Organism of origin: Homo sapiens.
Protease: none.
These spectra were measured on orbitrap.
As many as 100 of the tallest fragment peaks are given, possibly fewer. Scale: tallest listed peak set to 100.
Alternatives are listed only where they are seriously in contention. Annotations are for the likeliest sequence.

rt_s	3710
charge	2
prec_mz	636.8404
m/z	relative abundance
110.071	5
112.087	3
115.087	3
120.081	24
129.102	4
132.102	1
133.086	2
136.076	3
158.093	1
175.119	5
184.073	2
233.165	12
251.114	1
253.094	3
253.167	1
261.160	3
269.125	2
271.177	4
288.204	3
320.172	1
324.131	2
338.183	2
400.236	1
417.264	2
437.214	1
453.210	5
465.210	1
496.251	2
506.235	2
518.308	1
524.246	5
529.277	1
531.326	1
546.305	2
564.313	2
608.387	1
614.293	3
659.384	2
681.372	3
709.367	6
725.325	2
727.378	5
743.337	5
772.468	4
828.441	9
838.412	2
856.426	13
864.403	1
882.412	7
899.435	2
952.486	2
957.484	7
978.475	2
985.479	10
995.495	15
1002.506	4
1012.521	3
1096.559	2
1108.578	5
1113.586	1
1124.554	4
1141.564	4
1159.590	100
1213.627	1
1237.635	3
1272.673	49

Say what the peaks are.
132.102 y_1; 288.204 y_2; 564.313 y_4; 727.378 y_5; 1012.521 y_7; 261.160 b_2; 417.264 b_3; 546.305 b_4; 709.367 b_5; 985.479 b_7; 271.177 y_2-NH3; 995.495 y_7-NH3; 1108.578 y_8-NH3; 400.236 b_3-NH3; 529.277 b_4-NH3; 1124.554 b_8-NH3; 233.165 a_2; 518.308 a_4; 681.372 a_5; 957.484 a_7; 1272.673 prec; 112.087 imm(R-NH3); 120.081 imm(F); 136.076 imm(Y)

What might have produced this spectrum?
1. FLREYFERL [almost certain]

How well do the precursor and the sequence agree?
The deviation from the calculated m/z of 636.8404 is 0.0 ppm.

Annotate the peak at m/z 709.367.
The annotation at m/z 709.367 is b_5, which stands for the first 5 residues (FLREY), charge 1+.